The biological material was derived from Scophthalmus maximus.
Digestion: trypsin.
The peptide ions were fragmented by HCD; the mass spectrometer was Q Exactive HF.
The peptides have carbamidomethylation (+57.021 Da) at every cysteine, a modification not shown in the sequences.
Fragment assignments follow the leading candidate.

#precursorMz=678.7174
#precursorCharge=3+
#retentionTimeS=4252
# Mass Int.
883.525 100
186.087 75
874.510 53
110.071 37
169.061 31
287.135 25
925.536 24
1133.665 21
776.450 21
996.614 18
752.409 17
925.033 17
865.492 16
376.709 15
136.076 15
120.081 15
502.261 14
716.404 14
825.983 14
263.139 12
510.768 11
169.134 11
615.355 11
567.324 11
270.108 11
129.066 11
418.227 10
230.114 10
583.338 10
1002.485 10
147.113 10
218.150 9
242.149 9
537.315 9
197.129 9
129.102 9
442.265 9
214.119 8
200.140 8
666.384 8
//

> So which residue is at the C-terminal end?
It is lysine (K).

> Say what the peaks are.
y1 147.113; y2 218.150; y8 883.525; y8++ 442.265; y9 996.614; y10 1133.665; y14++ 776.450; y15++ 825.983; y16++ 874.510; y16+++ 583.338; y17++ 925.033; b2 186.087; b3 287.135; y1-H2O 129.102; y2-H2O 200.140; b2-NH3 169.061; b3-NH3 270.108; b10-H2O++ 510.768; internal PV-CO 169.134; internal PV 197.129; internal QT 230.114; internal IQ 242.149; internal PVAAYL 615.355; internal PDIIQV 666.384; immonium H 110.071; immonium Y 136.076; y17++ isotope 925.536

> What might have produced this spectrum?
GQTPVAAYLHIPDIIQVAK 99%